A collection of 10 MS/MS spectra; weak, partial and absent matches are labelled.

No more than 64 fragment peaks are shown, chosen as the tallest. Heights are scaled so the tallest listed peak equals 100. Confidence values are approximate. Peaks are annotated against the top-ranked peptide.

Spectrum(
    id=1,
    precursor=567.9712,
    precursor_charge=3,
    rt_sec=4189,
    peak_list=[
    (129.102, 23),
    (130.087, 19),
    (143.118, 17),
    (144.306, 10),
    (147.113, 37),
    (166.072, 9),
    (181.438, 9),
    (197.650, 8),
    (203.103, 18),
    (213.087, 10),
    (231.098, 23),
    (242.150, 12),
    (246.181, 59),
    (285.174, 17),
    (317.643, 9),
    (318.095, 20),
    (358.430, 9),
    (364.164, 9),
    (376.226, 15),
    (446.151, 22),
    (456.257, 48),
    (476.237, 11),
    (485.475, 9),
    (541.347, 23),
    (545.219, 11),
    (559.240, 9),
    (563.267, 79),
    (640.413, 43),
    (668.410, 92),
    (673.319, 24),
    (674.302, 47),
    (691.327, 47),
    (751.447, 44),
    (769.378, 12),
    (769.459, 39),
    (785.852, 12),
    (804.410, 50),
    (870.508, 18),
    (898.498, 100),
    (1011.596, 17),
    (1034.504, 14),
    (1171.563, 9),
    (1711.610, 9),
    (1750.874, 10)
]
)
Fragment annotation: 147.113 y1, 246.181 y2, 476.237 y4, 563.267 y5, 691.327 y6, 804.410 y7, 1034.504 y9, 456.257 b3, 285.174 b4^2+, 668.410 b5, 769.459 b6, 898.498 b7, 1011.596 b8, 129.102 y1-H2O, 130.087 y1-NH3, 673.319 y6-H2O, 674.302 y6-NH3, 751.447 b6-H2O, 376.226 b6-H2O^2+, 143.118 a1, 640.413 a5, 870.508 a7, 203.103 internal TE-CO, 213.087 internal TE-H2O, 231.098 internal TE, 242.150 internal LQ, 318.095 internal SDD, 446.151 internal QSDD
Best hit: [Carbamidomethyl]-LRELVTELQSDDVK
Estimated confidence: medium

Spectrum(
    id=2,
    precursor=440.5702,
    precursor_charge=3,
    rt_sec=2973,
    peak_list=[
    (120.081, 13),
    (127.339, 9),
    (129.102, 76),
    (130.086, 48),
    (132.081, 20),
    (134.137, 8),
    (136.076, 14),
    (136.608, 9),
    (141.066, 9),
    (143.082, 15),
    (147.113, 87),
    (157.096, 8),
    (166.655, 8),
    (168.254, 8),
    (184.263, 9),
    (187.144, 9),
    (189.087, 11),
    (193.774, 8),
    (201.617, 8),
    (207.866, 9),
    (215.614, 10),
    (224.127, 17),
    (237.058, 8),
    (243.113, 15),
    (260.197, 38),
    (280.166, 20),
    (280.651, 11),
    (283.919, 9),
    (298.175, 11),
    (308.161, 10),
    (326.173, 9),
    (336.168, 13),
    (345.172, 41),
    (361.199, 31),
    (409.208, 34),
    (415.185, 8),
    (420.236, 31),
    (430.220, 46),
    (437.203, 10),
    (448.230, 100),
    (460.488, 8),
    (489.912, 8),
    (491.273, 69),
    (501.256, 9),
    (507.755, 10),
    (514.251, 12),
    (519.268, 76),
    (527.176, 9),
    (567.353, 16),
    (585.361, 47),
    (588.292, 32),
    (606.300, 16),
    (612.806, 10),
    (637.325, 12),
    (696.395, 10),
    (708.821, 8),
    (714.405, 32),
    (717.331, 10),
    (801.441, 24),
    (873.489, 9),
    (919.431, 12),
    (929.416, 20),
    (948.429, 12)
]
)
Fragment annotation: 147.113 y1, 260.197 y2, 187.144 y3^2+, 585.361 y5, 714.405 y6, 801.441 y7, 361.199 b3, 448.230 b4, 519.268 b5, 606.300 b6, 129.102 y1-H2O, 130.086 y1-NH3, 567.353 y5-H2O, 696.395 y6-H2O, 430.220 b4-H2O, 215.614 b4-H2O^2+, 501.256 b5-H2O, 588.292 b6-H2O, 717.331 b7-H2O, 929.416 b9-H2O, 420.236 a4, 491.273 a5, 308.161 internal ET[Dehydrated]I-H2O, 326.173 internal ET[Dehydrated]I, 120.081 imm. F
Best hit: RFGSASEET[Dehydrated]ILK
Estimated confidence: low
Other possibilities: RFGSASEE[Dehydrated]TILK [very low]

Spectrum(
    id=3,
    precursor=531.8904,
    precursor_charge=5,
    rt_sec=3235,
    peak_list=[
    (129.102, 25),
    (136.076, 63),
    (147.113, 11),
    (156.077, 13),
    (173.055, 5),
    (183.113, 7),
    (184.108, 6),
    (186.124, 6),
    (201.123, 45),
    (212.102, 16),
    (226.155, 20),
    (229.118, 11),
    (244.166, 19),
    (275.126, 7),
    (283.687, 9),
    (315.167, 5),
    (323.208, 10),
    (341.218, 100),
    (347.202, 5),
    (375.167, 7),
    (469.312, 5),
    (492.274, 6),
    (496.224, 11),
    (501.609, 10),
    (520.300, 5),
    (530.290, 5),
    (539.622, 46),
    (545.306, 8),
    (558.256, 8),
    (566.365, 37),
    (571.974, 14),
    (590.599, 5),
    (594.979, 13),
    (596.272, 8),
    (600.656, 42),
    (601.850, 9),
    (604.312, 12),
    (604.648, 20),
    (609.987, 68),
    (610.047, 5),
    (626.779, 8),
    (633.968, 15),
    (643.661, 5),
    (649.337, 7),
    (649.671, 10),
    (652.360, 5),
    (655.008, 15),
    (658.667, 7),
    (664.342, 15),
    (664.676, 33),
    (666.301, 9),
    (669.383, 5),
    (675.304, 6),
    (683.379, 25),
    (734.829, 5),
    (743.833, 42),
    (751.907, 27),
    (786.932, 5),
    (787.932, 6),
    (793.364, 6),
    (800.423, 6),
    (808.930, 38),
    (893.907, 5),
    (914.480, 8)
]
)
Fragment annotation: 147.113 y1, 244.166 y2, 341.218 y3, 469.312 y4, 566.365 y5, 283.687 y5^2+, 520.300 y9^2+, 347.202 y9^3+, 649.337 y16^3+, 545.306 b8^2+, 601.850 b9^2+, 683.379 b10^2+, 751.907 b11^2+, 501.609 b11^3+, 808.930 b12^2+, 539.622 b12^3+, 571.974 b13^3+, 914.480 b14^2+, 609.987 b14^3+, 664.342 b15^3+, 129.102 y1-H2O, 226.155 y2-H2O, 323.208 y3-H2O, 800.423 b12-NH3^2+, 184.108 internal NP-CO, 212.102 internal NP, 375.167 internal PNY, 136.076 imm. Y, 649.671 y16^3+ M+1, 664.676 b15^3+ M+1
Best hit: [Carbamyl]-QLLRRHQNLYHNPNYVPKPPK
Estimated confidence: low

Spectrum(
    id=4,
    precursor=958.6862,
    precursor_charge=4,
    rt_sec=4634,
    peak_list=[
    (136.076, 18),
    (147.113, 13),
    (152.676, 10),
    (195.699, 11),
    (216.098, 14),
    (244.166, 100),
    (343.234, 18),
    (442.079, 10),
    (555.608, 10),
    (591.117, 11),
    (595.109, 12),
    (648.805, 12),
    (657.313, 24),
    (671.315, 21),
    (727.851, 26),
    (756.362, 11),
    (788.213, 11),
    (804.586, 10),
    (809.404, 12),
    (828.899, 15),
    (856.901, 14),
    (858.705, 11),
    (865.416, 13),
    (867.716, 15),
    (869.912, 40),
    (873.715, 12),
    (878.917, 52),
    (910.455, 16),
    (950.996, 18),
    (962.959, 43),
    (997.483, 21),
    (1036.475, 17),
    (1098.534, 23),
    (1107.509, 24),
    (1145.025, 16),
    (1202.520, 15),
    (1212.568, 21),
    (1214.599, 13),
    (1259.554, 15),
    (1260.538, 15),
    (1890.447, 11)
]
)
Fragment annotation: 147.113 y1, 244.166 y2, 343.234 y3, 809.404 y7, 910.455 y8, 997.483 y9, 1098.534 y10, 1212.568 y11, 657.313 y12^2+, 1107.509 b8, 671.315 b10^2+, 727.851 b11^2+, 756.362 b12^2+, 878.917 b15^2+, 962.959 b17^2+, 1036.475 b18^2+, 648.805 y12-NH3^2+, 869.912 b15-H2O^2+, 216.098 internal TN, 136.076 imm. Y
Best hit: WRLFC[Carbamidomethyl]ETNPHLGSGTPAM[Oxidation]SEDNTNTSTTSDYVPK via the M+2 peak
Estimated confidence: fairly high

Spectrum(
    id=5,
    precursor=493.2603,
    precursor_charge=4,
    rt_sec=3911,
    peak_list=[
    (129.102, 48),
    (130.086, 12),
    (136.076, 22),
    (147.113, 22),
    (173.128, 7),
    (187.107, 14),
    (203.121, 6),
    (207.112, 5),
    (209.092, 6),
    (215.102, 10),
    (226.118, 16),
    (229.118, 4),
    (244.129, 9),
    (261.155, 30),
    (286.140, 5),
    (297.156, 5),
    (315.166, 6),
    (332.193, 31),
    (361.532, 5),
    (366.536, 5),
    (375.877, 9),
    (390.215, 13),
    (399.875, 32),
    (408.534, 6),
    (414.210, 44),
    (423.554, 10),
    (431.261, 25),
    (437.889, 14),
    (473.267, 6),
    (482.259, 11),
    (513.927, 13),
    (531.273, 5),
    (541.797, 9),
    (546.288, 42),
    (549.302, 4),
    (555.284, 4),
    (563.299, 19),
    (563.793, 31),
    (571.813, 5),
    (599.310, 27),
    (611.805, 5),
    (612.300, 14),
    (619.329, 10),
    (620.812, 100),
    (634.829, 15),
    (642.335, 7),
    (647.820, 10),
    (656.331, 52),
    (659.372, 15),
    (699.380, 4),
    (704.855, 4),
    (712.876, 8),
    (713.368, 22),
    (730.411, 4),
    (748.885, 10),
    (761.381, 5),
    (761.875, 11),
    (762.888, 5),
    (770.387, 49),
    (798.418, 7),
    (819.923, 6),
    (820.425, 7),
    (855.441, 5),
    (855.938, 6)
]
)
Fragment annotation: 147.113 y1, 261.155 y2, 332.193 y3, 431.261 y4, 546.288 y5, 659.372 y6, 730.411 y7, 619.329 y16^3+, 563.299 b9^2+, 620.812 b10^2+, 414.210 b10^3+, 656.331 b11^2+, 437.889 b11^3+, 712.876 b12^2+, 770.387 b13^2+, 513.927 b13^3+, 819.923 b14^2+, 855.441 b15^2+, 129.102 y1-H2O, 130.086 y1-NH3, 244.129 y2-NH3, 315.166 y3-NH3, 611.805 b10-H2O^2+, 612.300 b10-NH3^2+, 647.820 b11-NH3^2+, 761.381 b13-H2O^2+, 761.875 b13-NH3^2+, 187.107 internal DV-CO, 215.102 internal DV, 229.118 internal LD, 286.140 internal DVA, 136.076 imm. Y, 820.425 b14^2+ M+1, 855.938 b15^2+ M+1
Best hit: [Carbamyl]-AYVRLARDHDALDVANK
Estimated confidence: low

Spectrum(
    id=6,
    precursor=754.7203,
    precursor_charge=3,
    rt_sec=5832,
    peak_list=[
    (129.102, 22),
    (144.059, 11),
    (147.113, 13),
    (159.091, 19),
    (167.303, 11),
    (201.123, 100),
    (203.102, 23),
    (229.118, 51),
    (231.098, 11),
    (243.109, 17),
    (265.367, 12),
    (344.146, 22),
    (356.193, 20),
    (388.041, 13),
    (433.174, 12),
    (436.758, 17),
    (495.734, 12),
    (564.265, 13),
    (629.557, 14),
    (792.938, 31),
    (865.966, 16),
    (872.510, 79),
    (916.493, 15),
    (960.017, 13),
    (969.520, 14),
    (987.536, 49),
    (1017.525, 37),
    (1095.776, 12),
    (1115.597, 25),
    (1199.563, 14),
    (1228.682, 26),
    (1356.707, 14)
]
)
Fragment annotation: 147.113 y1, 872.510 y7, 436.758 y7^2+, 987.536 y8, 1115.597 y9, 1228.682 y10, 865.966 y14^2+, 916.493 y15^2+, 960.017 y16^2+, 1017.525 y17^2+, 229.118 b2, 344.146 b3, 129.102 y1-H2O, 201.123 a2, 243.109 internal NQ, 356.193 internal LNQ, 159.091 imm. W
Best hit: VEDSTFLNQLQN[Deamidated]GVNRWIK
Estimated confidence: high

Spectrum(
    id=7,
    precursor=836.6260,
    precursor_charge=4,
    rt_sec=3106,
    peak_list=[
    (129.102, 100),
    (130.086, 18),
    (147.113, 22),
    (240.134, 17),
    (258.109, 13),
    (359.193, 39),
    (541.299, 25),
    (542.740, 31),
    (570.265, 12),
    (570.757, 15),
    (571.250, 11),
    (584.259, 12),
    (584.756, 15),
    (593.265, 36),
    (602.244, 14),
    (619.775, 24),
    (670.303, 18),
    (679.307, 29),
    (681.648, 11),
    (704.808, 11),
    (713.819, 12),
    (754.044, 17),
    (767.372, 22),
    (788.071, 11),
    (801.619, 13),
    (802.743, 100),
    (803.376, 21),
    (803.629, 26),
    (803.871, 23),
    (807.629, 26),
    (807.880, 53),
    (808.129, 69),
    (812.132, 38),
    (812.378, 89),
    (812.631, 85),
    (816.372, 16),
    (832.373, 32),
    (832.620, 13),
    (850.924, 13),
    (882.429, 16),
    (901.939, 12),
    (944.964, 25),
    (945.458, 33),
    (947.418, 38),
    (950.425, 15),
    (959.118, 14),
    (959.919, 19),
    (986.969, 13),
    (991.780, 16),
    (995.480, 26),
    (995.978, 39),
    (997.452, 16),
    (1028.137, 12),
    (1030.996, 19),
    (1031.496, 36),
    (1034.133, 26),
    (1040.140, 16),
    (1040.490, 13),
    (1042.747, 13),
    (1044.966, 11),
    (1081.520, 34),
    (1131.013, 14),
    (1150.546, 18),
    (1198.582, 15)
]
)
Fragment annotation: 147.113 y1, 359.193 y3, 950.425 y18^2+, 602.244 b5, 816.372 b7, 947.418 b8, 542.740 b9^2+, 593.265 b10^2+, 679.307 b12^2+, 129.102 y1-H2O, 130.086 y1-NH3, 541.299 y5-H3PO4, 1198.582 y11-H3PO4, 803.871 y15-H2O^2+, 850.924 y17-H3PO4^2+, 944.964 y19-H3PO4^2+, 995.480 y20-H3PO4^2+, 1030.996 y21-H3PO4^2+, 1081.520 y22-H3PO4^2+, 240.134 b2-NH3, 584.259 b10-H2O^2+, 584.756 b10-NH3^2+, 619.775 b11-H2O^2+, 670.303 b12-H2O^2+, 713.819 b13-H2O^2+, 812.132 precursor-H3PO4^4+, 832.373 precursor-NH3^4+, 812.378 precursor-H3PO4^4+ M+1, 812.631 precursor-H3PO4^4+ M+2, 832.620 precursor-NH3^4+ M+1, 945.458 y19-H3PO4^2+ M+1, 995.978 y20-H3PO4^2+ M+1, 1031.496 y21-H3PO4^2+ M+1
Best hit: KQDDDITMHTATSTSSAGSLNGNTRDLS[Phospho]PDK
Estimated confidence: fairly high

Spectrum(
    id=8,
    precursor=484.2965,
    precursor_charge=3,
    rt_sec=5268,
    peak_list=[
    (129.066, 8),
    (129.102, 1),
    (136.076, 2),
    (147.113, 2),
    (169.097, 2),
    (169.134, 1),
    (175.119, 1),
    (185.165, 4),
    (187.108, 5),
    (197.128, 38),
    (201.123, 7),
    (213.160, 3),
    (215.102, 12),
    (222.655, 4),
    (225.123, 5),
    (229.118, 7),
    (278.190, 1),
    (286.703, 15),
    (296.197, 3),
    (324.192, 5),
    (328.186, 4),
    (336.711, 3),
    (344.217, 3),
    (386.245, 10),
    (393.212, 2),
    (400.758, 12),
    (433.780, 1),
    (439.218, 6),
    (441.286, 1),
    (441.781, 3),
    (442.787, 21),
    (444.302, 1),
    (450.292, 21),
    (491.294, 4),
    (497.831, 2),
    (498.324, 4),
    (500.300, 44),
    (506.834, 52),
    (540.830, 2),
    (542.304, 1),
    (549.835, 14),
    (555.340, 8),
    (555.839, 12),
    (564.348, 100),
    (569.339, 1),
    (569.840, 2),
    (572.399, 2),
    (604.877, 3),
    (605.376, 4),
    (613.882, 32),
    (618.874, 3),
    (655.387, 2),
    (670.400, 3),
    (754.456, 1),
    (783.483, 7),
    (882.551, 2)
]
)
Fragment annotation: 147.113 y1, 572.399 y4, 286.703 y4^2+, 344.217 y5^2+, 400.758 y6^2+, 450.292 y7^2+, 506.834 y8^2+, 564.348 y9^2+, 613.882 y10^2+, 225.123 b2, 324.192 b3, 439.218 b4, 129.102 y1-H2O, 278.190 y4-NH3^2+, 670.400 y5-NH3, 783.483 y6-NH3, 882.551 y7-NH3, 441.286 y7-H2O^2+, 441.781 y7-NH3^2+, 497.831 y8-H2O^2+, 498.324 y8-NH3^2+, 555.340 y9-H2O^2+, 555.839 y9-NH3^2+, 604.877 y10-H2O^2+, 197.128 a2, 296.197 a3, 185.165 internal IV-CO, 187.108 internal VD-CO, 201.123 internal DL-CO, 213.160 internal IV, 215.102 internal VD, 229.118 internal DL, 328.186 internal IVD, 605.376 y10-H2O^2+ M+1
Best hit: [Glu->pyro-Glu]-EIVDLVLDRIRK
Estimated confidence: medium

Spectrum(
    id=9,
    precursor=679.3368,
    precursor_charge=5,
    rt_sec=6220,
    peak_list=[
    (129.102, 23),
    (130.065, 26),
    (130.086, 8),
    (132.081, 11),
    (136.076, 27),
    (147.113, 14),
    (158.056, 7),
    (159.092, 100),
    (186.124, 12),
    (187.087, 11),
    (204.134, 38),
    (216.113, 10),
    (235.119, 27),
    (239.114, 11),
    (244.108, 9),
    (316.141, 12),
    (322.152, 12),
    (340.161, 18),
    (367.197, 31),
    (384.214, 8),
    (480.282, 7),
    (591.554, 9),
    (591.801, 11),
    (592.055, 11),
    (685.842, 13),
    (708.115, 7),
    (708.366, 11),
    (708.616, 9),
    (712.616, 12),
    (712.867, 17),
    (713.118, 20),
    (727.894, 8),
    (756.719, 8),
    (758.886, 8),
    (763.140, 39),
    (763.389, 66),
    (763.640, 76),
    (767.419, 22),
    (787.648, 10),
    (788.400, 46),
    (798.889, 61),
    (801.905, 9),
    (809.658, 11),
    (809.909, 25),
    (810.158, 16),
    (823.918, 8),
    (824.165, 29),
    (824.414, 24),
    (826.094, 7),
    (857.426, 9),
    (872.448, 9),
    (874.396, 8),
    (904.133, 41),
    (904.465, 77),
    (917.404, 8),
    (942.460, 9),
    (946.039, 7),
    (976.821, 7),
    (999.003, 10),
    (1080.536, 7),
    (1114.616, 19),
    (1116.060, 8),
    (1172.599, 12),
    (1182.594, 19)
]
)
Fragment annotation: 147.113 y1, 204.134 y2, 367.197 y3, 480.282 y4, 685.842 y11^2+, 798.889 y13^2+, 788.400 y19^3+, 826.094 y20^3+, 904.133 y22^3+, 158.056 b2, 917.404 b8, 129.102 y1-H2O, 130.086 y1-NH3, 186.124 y2-H2O, 316.141 a3, 322.152 internal TTH-H2O, 340.161 internal TTH, 767.419 internal PWIRVD, 136.076 imm. Y, 159.092 imm. W, 904.465 y22^3+ M+1
Best hit: [Carbamyl]-GGWTTHPHIPWIRVDPEC[Carbamidomethyl]RC[Carbamidomethyl]AVMLLYGK
Estimated confidence: very low

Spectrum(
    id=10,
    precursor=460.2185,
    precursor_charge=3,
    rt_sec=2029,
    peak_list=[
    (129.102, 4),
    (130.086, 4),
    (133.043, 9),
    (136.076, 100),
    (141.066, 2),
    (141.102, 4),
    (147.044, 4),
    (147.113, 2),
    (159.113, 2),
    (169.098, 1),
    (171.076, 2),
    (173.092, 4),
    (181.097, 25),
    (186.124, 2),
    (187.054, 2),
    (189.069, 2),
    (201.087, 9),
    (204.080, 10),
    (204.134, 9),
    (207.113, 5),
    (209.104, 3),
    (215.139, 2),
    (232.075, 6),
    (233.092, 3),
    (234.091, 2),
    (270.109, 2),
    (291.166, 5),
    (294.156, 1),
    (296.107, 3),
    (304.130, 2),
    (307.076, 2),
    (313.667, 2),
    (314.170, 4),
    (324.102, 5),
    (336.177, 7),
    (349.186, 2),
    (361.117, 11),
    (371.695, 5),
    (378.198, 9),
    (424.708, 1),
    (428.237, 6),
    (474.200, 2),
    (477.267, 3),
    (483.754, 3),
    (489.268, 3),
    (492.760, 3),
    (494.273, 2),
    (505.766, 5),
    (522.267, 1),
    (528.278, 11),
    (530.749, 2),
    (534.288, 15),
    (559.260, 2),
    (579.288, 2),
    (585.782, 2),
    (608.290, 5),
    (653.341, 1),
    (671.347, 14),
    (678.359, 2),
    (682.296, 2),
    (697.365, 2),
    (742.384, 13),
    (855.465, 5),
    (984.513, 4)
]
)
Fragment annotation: nothing assigned
Best hit: none found

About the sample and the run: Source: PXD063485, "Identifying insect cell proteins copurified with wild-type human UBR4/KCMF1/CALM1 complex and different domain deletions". Derived from Trichoplusia ni. Sample conditions: strain: High Five cells; material: purified recombinant human UBR4/KCMF1/CALM1 complex with copurified insect proteins; extract: HisTrap affinity and size-exclusion purification. Protease used: trypsin. The spectra come from Orbitrap Exploris 480, and fragmentation was by HCD.